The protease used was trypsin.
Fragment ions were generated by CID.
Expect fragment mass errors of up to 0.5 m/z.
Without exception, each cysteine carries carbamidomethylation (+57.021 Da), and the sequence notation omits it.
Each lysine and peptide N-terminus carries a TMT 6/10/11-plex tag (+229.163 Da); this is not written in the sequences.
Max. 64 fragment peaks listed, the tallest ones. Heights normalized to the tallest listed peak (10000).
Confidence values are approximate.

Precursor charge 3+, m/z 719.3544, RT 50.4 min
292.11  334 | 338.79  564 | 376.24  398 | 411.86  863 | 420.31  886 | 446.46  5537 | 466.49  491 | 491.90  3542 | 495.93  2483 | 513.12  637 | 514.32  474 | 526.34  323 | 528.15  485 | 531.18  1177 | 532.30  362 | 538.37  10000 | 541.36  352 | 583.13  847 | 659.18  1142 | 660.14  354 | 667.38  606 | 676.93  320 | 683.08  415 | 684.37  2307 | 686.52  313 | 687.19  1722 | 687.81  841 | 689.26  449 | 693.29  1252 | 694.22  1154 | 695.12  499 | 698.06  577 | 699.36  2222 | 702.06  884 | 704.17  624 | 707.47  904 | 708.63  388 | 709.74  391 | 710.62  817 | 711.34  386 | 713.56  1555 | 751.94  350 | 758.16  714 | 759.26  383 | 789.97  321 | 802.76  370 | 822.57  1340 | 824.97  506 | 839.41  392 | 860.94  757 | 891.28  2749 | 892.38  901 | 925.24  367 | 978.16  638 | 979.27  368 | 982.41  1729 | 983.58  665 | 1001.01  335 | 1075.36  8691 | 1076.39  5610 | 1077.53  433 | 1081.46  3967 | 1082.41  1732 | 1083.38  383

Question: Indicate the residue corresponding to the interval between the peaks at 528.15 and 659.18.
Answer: That is a gap of 131.03, so it matches methionine (M) (residue mass 131.04).

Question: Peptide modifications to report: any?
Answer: Modifications to report: none.

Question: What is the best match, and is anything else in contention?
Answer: TVTYQCVPGYVMESHR 99%

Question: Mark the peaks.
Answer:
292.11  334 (?) | 338.79  564 (?) | 376.24  398 (?) | 411.86  863 (b5++) | 420.31  886 (?) | 446.46  5537 (?) | 466.49  491 (?) | 491.90  3542 (b6++) | 495.93  2483 (?) | 513.12  637 (?) | 514.32  474 (?) | 526.34  323 (?) | 528.15  485 (y4) | 531.18  1177 (b3) | 532.30  362 (b3 isotope) | 538.37  10000 (y9++) | 541.36  352 (?) | 583.13  847 (?) | 659.18  1142 (y5) | 660.14  354 (y5 isotope) | 667.38  606 (?) | 676.93  320 (?) | 683.08  415 (?) | 684.37  2307 (?) | 686.52  313 (?) | 687.19  1722 (?) | 687.81  841 (?) | 689.26  449 (?) | 693.29  1252 (?) | 694.22  1154 (?) | 695.12  499 (?) | 698.06  577 (?) | 699.36  2222 (?) | 702.06  884 (?) | 704.17  624 (?) | 707.47  904 (?) | 708.63  388 (?) | 709.74  391 (?) | 710.62  817 (?) | 711.34  386 (?) | 713.56  1555 (prec-H2O+++) | 751.94  350 (?) | 758.16  714 (y6) | 759.26  383 (y6 isotope) | 789.97  321 (?) | 802.76  370 (?) | 822.57  1340 (?) | 824.97  506 (?) | 839.41  392 (?) | 860.94  757 (?) | 891.28  2749 (?) | 892.38  901 (?) | 925.24  367 (?) | 978.16  638 (?) | 979.27  368 (?) | 982.41  1729 (b6) | 983.58  665 (b6 isotope) | 1001.01  335 (?) | 1075.36  8691 (y9) | 1076.39  5610 (y9 isotope) | 1077.53  433 (?) | 1081.46  3967 (b7) | 1082.41  1732 (b7 isotope) | 1083.38  383 (?)

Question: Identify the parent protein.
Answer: CUB and Sushi multiple domains 2 (Csmd2, V9GX34), residues 3097 to 3112.

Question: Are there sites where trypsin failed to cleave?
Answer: Missed cleavages: none.

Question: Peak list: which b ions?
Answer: b3, b5, b6 and b7.

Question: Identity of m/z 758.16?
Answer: You are looking at y6 at m/z 758.16, which corresponds to the last 6 residues (VMESHR), charge 1+.